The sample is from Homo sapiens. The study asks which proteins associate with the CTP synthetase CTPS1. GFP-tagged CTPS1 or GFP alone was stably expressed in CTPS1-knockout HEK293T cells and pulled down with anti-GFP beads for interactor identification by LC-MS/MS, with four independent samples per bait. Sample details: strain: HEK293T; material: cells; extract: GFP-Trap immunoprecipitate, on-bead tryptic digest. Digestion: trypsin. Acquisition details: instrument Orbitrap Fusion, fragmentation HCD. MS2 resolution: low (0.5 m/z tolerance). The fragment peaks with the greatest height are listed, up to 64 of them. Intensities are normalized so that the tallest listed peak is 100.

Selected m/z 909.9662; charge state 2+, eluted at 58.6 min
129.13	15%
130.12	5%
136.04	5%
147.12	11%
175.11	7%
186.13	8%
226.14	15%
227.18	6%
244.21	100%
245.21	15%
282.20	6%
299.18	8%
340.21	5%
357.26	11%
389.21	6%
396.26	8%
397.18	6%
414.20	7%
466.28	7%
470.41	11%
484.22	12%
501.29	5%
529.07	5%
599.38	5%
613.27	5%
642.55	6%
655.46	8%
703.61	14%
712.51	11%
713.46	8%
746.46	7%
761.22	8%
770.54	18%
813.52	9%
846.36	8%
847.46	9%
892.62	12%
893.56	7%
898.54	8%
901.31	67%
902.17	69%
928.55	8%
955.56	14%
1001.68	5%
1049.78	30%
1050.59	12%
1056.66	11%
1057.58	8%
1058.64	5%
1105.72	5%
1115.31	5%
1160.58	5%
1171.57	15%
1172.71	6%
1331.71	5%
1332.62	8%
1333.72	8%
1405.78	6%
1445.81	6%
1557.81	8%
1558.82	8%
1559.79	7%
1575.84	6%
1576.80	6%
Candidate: QGLDSFDTGKGAGDLLPK [99%]
Modifications: none
Chemical formula: C79H127N21O28
Calculated monoisotopic mass: 1817.9159 Da
Matched intensity: 66%
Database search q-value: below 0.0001
Organism: Homo sapiens
Precursor neutral mass: 1817.918 Da
Peak assignments: y1+ 147.12, y2+ 244.21, y3+ 357.26, y4+ 470.41, y6+ 642.55, y7+ 713.46, y8+ 770.54, y9+ 898.54, y10+ 955.56, y11+ 1056.66, y11++ 529.07, y12+ 1171.57, y14+ 1405.78, y14++ 703.61, b2+ 186.13, b3+ 299.18, b4+ 414.20, b5+ 501.29, b16+ 1575.84, y1-H2O+ 129.13, y2-H2O+ 226.14, y3-NH3+ 340.21, b3-NH3+ 282.20, b4-H2O+ 396.26, b5-NH3+ 484.22, b7-NH3+ 746.46, b8-H2O+ 846.36, b8-NH3+ 847.46, b12-NH3+ 1160.58, b14-H2O+ 1331.71, b14-NH3+ 1332.62, b15-NH3+ 1445.81, b16-H2O+ 1557.81, b16-NH3+ 1558.82, precursor-H2O++ 901.31, y11+ M+1 1057.58, y12+ M+1 1172.71, b14-NH3+ M+1 1333.72, b16-NH3+ M+1 1559.79, b16+ M+1 1576.80